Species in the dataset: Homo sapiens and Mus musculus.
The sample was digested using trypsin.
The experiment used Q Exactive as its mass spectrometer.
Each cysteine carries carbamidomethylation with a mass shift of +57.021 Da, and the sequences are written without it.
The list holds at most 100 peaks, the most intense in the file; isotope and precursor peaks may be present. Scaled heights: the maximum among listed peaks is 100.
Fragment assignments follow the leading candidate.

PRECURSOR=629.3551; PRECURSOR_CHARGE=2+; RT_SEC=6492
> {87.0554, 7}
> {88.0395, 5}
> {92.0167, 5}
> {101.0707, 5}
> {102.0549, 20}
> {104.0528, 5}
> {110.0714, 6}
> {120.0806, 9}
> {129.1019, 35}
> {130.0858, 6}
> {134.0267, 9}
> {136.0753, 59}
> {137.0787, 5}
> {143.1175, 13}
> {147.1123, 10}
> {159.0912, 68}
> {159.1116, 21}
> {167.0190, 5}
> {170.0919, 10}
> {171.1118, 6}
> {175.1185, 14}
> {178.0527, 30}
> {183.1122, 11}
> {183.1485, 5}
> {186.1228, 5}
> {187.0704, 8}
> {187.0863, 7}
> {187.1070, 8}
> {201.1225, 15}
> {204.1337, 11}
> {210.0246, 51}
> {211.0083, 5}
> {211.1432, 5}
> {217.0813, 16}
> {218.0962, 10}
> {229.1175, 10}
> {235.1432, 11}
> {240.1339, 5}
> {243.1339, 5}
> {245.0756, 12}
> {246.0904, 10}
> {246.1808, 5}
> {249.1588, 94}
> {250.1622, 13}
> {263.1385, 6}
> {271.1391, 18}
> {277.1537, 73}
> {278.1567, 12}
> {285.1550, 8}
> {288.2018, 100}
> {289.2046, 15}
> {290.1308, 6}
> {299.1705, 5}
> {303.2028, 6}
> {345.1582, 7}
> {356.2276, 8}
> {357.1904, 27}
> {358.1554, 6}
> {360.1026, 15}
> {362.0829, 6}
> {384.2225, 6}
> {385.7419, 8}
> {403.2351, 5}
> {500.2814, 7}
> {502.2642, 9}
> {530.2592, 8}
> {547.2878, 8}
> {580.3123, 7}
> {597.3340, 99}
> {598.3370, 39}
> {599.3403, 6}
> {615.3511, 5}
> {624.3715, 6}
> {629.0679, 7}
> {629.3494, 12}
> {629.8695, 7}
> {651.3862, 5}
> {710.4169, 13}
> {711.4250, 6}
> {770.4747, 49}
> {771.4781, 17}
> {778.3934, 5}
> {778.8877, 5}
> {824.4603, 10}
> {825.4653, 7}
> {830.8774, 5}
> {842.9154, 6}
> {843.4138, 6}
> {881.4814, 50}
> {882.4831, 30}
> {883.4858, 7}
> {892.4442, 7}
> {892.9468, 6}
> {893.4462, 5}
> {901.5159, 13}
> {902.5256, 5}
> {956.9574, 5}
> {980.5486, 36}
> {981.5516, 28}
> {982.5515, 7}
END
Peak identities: [(175.1185, "y1 +R"), (288.2018, "y2 +I"), (500.2814, "y4 +PD"), (597.3340, "y5 +P"), (299.1705, "y5++"), (710.4169, "y6 +L"), (824.4603, "y7 +N"), (881.4814, "y8 +G"), (980.5486, "y9 +V"), (277.1537, "b2 +IY"), (547.2878, "b5 +VGN"), (580.3123, "y5-NH3"), (530.2592, "b5-NH3"), (249.1588, "a2"), (183.1485, "int. LP-CO"), (201.1225, "int. DI-CO"), (211.1432, "int. LP"), (229.1175, "int. DI"), (235.1432, "int. YV-CO"), (263.1385, "int. YV"), (271.1391, "int. VGN"), (285.1550, "int. GNL"), (384.2225, "int. VGNL"), (87.0554, "imm N"), (88.0395, "imm D"), (136.0753, "imm Y"), (137.0787, "imm Y M+1"), (250.1622, "a2 M+1"), (278.1567, "b2 M+1"), (289.2046, "y2 M+1"), (598.3370, "y5 M+1"), (599.3403, "y5 M+2"), (711.4250, "y6 M+1"), (825.4653, "y7 M+1"), (882.4831, "y8 M+1"), (981.5516, "y9 M+1"), (982.5515, "y9 M+2")]
Ranking: {"IYVGNLPPDIR isolated at M+1": 0.90}
Modifications: none
Monoisotopic mass: 1255.6925 Da
Matched intensity: 54%
Bonds covered: 8 of 10
Looks chimeric with: GLWMPLGKEVK [z=2] - y1 147.1123, b2 171.1118, y2 246.1808, b3 357.1904, y7 770.4747, b8 883.4858, y8 901.5159